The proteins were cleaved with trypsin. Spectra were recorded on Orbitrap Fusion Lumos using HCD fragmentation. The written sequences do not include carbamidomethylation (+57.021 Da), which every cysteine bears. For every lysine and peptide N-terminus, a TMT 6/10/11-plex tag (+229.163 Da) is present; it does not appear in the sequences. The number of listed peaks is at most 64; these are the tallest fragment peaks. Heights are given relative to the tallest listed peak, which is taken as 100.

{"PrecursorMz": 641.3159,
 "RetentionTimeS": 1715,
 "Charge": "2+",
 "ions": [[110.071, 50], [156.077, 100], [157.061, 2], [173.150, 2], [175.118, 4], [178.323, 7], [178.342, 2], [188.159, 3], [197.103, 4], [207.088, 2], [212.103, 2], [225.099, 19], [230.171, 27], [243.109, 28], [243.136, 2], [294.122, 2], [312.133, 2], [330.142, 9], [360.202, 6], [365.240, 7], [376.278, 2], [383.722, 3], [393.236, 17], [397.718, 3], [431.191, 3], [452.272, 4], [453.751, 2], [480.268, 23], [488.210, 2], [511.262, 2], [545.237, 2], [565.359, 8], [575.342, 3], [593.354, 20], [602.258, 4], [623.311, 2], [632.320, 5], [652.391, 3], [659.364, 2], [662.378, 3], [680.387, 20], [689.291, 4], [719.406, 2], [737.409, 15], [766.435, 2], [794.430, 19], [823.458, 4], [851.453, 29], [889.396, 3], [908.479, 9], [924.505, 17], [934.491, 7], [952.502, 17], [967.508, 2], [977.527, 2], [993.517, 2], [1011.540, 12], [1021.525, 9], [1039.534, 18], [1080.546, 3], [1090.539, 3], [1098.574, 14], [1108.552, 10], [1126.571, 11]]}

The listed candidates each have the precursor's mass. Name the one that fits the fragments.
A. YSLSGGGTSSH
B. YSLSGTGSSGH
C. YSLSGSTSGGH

(A)

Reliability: 0.99
Assignments: y1 at 156.077; y2 at 243.109; y3 at 330.142; y4 at 431.191; y5 at 488.210; y6 at 545.237; y7 at 602.258; y8 at 689.291; b1 at 393.236; b2 at 480.268; b3 at 593.354; b4 at 680.387; b5 at 737.409; b6 at 794.430; b7 at 851.453; b8 at 952.502; b9 at 1039.534; b10 at 1126.571; y2-H2O at 225.099; y3-H2O at 312.133; b3-H2O at 575.342; b4-H2O at 662.378; b5-H2O at 719.406; b8-H2O at 934.491; b9-H2O at 1021.525; b10-H2O at 1108.552; a1 at 365.240; a2 at 452.272; a3 at 565.359; a4 at 652.391; a6 at 766.435; a7 at 823.458; a8 at 924.505; a9 at 1011.540; a10 at 1098.574; precursor-H2O 2+ at 632.320; immonium H at 110.071; whole tag at 230.171